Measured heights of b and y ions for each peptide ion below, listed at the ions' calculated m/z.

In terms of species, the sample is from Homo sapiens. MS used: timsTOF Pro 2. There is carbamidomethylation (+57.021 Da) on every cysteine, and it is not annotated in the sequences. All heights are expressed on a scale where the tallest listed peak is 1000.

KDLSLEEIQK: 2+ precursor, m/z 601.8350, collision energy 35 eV
444.25  748 b4
517.30  561 y4
557.33  673 b5
646.34  664 y5
759.42  421 y6
846.46  495 y7
959.54  598 y8
1056.56  617 b9
1074.57  1000 y9

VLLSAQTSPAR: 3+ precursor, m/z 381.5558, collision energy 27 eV
430.24  422 y4
465.75  88 y9^2
484.31  1000 b5
730.38  471 y7
817.42  539 y8
930.50  363 y9

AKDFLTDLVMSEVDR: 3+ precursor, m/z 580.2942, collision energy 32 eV
389.21  356 y3
396.20  352 b7^2
518.26  393 y4
567.80  228 b10^2
575.32  311 b5
605.29  1000 y5
676.37  283 b6
736.33  954 y6
791.39  393 b7
835.40  242 y7
904.48  484 b8
1003.55  311 b9
1164.56  333 y10
1221.62  146 b11

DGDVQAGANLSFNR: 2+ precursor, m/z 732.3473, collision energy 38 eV
288.08  667 b3
387.15  575 b4
436.23  417 y3
515.21  1000 b5
523.26  550 y4
586.25  167 b6
636.35  708 y5
714.31  342 b8
750.39  233 y6
821.43  183 y7
878.45  400 y8
941.43  525 b10
949.48  800 y9
1077.54  408 y10
1289.58  408 b13

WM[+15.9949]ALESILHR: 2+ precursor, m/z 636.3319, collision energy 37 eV
334.12  1000 b2
405.16  690 b3
425.26  798 y3
625.38  643 y5
734.32  107 b6
754.42  655 y6
867.50  333 y7
938.54  845 y8
1085.58  476 y9
1097.54  428 b9

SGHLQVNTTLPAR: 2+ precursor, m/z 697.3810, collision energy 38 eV
282.12  400 b3
343.21  515 y3
395.20  883 b4
456.29  327 y4
523.26  473 b5
557.34  202 y5
622.33  295 b6
658.39  129 y6
736.37  300 b7
772.43  742 y7
837.42  168 b8
871.50  1000 y8
938.47  139 b9
999.56  683 y9
1051.55  268 b10
1112.64  595 y10
1219.64  63 b12
1249.70  137 y11

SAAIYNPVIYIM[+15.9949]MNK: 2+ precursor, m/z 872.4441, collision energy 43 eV
230.11  961 b3
343.20  623 b4
506.26  500 b5
539.23  408 y4
620.30  738 b6
652.32  792 y5
815.38  1000 y6
816.43  569 b8
928.46  415 y7
929.51  285 b9
1027.53  477 y8
1092.57  423 b10
1124.58  984 y9
1238.63  185 y10
1401.69  92 y11
1597.78  300 b14

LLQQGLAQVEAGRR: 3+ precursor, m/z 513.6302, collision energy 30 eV
443.75  440 y8^2
528.80  404 y10^2
588.32  342 y5
592.83  420 y11^2
656.86  1000 y12^2
687.39  244 y6
713.40  435 y13^2

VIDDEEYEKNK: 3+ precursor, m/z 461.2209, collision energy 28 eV
389.25  341 y3
470.22  257 y7^2
518.29  230 y4
527.74  613 y8^2
585.25  1000 y9^2
641.79  134 y10^2
681.36  230 y5
810.40  222 y6
939.44  245 y7
1054.47  77 y8
1169.50  184 y9

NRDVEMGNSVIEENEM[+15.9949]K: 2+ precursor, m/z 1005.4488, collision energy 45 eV
485.25  105 b4
537.23  570 y4
614.29  395 b5
666.28  768 y5
795.32  1000 y6
916.39  453 b8
1007.47  604 y8
1265.57  407 y11

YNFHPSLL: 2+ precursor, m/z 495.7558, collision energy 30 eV
278.11  474 b2
429.27  850 y4
562.24  444 b4
566.33  391 y5
659.29  459 b5
713.40  406 y6
746.33  1000 b6
827.44  985 y7
859.41  481 b7

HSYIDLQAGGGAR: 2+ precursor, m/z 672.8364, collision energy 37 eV
225.10  684 b2
388.16  444 b3
417.22  77 y5
488.26  402 y6
501.25  419 b4
616.27  863 b5
616.32  393 y7
729.40  282 y8
844.43  1000 y9
857.42  214 b7
928.45  197 b8
957.51  299 y10
1120.57  649 y11
1207.61  496 y12

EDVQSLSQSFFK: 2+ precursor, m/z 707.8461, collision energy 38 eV
245.08  193 b2
294.18  1000 y2
344.15  254 b3
441.25  296 y3
472.20  187 b4
528.28  235 y4
559.24  212 b5
656.34  29 y5
672.32  32 b6
743.37  305 y6
856.46  177 y7
943.49  273 y8
974.44  113 b9
1071.55  270 y9
1121.51  103 b10
1285.64  180 y11

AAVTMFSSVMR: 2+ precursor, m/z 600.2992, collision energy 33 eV
242.15  414 b3
492.26  349 y4
579.29  633 y5
708.34  320 b7
726.36  1000 y6
857.40  609 y7
894.44  461 b9
958.45  805 y8
1057.52  225 y9